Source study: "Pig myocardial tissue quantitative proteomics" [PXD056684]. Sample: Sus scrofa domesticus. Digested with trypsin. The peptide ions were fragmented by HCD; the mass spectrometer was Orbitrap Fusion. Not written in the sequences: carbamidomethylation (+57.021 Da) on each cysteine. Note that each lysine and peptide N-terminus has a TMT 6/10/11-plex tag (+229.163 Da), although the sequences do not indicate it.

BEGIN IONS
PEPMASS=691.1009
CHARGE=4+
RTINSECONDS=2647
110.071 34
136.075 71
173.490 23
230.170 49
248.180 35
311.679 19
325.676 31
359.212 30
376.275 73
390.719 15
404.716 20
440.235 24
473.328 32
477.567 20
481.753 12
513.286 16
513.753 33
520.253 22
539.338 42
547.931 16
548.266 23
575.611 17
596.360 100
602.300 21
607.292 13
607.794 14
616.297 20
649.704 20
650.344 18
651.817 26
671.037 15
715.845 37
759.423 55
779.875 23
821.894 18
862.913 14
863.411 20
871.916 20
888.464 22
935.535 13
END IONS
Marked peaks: 376.28 (y1 +K), 539.34 (y2 +Y), 596.36 (y3 +G), 759.42 (y4 +Y), 888.46 (y5 +E), 359.21 (b1 +E), 513.29 (b3 +PG), 650.34 (b4 +H), 325.68 (b4++), 616.30 (b9++), 651.82 (b10++ +A), 715.85 (b11++ +Q), 477.57 (b11+++), 779.88 (b12++ +Q), 520.25 (b12+++), 607.29 (b9-H2O++), 871.92 (b14-H2O++), 110.07 (immonium H), 136.08 (immonium Y), 230.17 (whole tag), 607.79 (b9-H2O++ 13C)
Peptide call: EPGHVEESHAQQTTLEYGYK (confidence 0.99)
Modified residues: only the fixed ones; Formula: C116[13C]8H187N29[15N]2O40; Monoisotopic mass: 2760.3761 Da; Share of listed intensity explained: 65%; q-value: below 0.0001; Measured neutral mass: 2760.374 Da